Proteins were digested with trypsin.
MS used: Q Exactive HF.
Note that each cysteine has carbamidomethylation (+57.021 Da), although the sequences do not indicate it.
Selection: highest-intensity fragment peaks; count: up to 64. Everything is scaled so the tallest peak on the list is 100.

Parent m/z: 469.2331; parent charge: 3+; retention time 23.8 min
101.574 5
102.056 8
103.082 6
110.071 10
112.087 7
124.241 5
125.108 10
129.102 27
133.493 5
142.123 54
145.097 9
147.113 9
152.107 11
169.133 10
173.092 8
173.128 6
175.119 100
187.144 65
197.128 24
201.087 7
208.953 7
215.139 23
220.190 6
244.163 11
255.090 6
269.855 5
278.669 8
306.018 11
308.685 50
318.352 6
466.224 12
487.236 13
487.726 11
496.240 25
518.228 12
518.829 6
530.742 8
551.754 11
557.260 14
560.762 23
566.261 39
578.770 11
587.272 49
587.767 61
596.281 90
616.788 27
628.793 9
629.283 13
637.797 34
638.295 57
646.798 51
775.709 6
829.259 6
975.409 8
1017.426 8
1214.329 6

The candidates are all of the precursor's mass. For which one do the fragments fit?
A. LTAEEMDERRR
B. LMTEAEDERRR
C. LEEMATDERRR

Answer A: LTAEEMDERRR.

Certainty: 0.99
Identified fragments:
175.12 → y1
596.28 → y9^2
187.14 → a2
587.77 → y9-NH3^2
638.30 → y10-NH3^2
646.80 → y10^2
308.69 → y4^2
587.27 → y9-H2O^2
637.80 → y10-H2O^2
496.24 → y7^2
197.13 → b2-H2O
560.76 → y8^2
215.14 → b2
487.24 → y7-H2O^2
244.16 → y3^2
551.75 → y8-H2O^2
487.73 → y7-NH3^2
145.10 → int TA-CO
173.09 → int TA
102.06 → imm. E
112.09 → imm. R-NH3
201.09 → int AE